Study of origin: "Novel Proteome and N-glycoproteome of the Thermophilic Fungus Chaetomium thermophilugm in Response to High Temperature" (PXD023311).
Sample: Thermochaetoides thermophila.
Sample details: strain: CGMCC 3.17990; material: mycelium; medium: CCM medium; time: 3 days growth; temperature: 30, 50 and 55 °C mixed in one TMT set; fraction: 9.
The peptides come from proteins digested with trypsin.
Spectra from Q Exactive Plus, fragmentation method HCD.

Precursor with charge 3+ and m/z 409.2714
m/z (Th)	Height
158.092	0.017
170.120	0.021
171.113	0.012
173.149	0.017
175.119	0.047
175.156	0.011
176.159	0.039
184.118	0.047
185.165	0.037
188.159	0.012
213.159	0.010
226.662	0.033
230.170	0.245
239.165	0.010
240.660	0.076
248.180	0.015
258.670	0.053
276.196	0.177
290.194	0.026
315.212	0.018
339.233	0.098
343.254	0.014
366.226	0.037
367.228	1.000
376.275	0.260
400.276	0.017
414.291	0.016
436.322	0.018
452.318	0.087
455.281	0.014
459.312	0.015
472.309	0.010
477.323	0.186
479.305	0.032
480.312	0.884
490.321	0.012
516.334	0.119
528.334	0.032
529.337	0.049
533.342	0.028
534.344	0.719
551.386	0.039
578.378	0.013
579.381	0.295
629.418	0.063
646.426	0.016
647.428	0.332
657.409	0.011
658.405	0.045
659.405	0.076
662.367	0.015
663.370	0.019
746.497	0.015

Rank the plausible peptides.
1. [+229.1629]-HLVLGTK[+229.1629], almost certain, 99%

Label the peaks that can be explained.
y1: 376.275
y2: 477.323
y2++: 239.165
y3: 534.344
y4: 647.428
y5: 746.497
b1: 367.228
b1++: 184.118
b2: 480.312
b2++: 240.660
b3: 579.381
b3++: 290.194
y2-H2O: 459.312
y3-H2O: 516.334
y3-H2O++: 258.670
y4-H2O: 629.418
y4-H2O++: 315.212
a1: 339.233
a2: 452.318
a3: 551.386
internal LG: 171.113
internal LV-CO: 185.165
internal LV: 213.159
cleaved tag: 230.170